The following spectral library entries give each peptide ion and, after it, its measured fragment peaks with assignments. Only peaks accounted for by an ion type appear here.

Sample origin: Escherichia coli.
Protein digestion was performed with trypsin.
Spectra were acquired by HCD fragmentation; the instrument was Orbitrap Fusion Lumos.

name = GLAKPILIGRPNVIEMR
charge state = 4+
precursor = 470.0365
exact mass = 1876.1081
质荷比 | 相对强度 | 归属
----- | ----- | -----
592.83 | 1000 | y10 2+
536.29 | 773 | y9 2+
580.38 | 384 | b6
693.47 | 296 | b7
754.44 | 290 | y13 2+
649.38 | 233 | y11 2+
569.68 | 170 | y15 3+
435.20 | 151 | y3
665.42 | 150 | b13 2+
306.16 | 116 | y2
395.56 | 98 | y10 3+
171.11 | 96 | b2
615.89 | 96 | b12 2+
503.30 | 86 | y13 3+
200.14 | 73 | int(AK)
548.29 | 65 | y4
858.45 | 56 | y7
P(correct): 0.99